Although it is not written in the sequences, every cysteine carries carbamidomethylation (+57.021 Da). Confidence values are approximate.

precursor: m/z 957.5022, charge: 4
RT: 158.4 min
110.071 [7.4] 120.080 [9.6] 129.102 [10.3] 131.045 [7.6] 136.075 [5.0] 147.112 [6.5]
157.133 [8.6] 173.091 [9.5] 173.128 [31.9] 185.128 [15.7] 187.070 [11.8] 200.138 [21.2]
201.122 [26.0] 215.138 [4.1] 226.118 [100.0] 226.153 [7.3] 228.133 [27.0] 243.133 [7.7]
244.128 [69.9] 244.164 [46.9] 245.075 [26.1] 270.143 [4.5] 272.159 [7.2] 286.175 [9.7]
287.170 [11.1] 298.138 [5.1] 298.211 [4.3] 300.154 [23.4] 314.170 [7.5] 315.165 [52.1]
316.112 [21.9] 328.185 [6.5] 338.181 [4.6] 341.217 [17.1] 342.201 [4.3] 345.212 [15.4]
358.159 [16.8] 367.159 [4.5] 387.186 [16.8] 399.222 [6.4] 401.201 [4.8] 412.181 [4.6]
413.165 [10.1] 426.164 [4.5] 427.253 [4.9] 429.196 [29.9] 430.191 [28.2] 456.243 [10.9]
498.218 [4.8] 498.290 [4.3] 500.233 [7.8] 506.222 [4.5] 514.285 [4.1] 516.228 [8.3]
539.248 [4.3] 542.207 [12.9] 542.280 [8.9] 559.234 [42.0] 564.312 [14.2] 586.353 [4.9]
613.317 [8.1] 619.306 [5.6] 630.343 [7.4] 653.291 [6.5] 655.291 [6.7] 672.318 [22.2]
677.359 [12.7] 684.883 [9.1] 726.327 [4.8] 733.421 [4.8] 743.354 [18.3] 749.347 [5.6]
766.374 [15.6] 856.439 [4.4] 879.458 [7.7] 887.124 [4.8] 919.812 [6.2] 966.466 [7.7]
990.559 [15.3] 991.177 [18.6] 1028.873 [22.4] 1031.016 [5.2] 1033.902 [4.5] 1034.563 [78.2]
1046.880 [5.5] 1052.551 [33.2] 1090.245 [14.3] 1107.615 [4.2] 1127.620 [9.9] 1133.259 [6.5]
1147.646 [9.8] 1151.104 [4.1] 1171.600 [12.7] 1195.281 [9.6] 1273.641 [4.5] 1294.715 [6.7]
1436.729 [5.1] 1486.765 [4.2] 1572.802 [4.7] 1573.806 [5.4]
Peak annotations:
* 147.112 = y1
* 244.164 = y2
* 345.212 = y3
* 586.353 = y5
* 733.421 = y6
* 990.559 = y9
* 1127.620 = y10
* 564.312 = y10²⁺
* 684.883 = y12²⁺
* 966.466 = y17²⁺
* 1151.104 = y20²⁺
* 919.812 = y24³⁺
* 1436.729 = y25²⁺
* 991.177 = y26³⁺
* 1028.873 = y27³⁺
* 1052.551 = y28³⁺
* 1090.245 = y29³⁺
* 1133.259 = y30³⁺
* 1171.600 = y31³⁺
* 131.045 = b1
* 244.128 = b2
* 315.165 = b3
* 430.191 = b4
* 559.234 = b5
* 672.318 = b6
* 743.354 = b7
* 856.439 = b8
* 129.102 = y1-H2O
* 226.153 = y2-H2O
* 328.185 = y3-NH3
* 456.243 = y4-NH3
* 228.133 = y4-H2O²⁺
* 226.118 = b2-H2O
* 412.181 = b4-H2O
* 287.170 = a3
* 157.133 = internal LA-CO
* 173.128 = internal SL-CO
* 185.128 = internal LA
* 187.070 = internal AD
* 201.122 = internal SL
* 215.138 = internal EL-CO
* 243.133 = internal EL
* 245.075 = internal DE
* 298.211 = internal LAL
* 300.154 = internal LAD
* 314.170 = internal ELA
* 316.112 = internal ADE
* 342.201 = internal VLE
* 358.159 = internal DEL
* 399.222 = internal ALVD
* 427.253 = internal ELAL
* 429.196 = internal LADE
* 110.071 = imm H
* 120.080 = imm F
Sequence: [Carbamyl]-SLADELALVDVLEDKLKGEMMDLQHGSLFLQTPK (prob. 99%)
PTMs: carbamylation on the N-terminus
Theoretical neutral mass: 3825.9533 Da
Precursor error: +6.9 ppm
Bond coverage: 20 of 33
Protein match: L-lactate dehydrogenase B chain (LDHB, P07195)
Position in protein: 44-77
Organism: Homo sapiens
Residues whose order the peaks leave open: V11-D14, K15-K17, G18-D22, L23-Q24, G26-L28, L30-Q31

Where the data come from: organism=Homo sapiens. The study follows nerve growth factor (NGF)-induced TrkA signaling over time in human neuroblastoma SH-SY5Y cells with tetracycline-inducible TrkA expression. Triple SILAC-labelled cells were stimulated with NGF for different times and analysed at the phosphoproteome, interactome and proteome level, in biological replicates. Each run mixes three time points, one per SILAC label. Recorded for this sample: strain: SH-SY5Y; material: cells; genotype: tetracycline-inducible TrkA expression, induced; treatment: NGF, unstimulated control (SILAC mix); method: Q Exactive, triple SILAC labelling; silac time points: 0, 10, 45 min. Digestion was done with trypsin. Peptides were fragmented with HCD.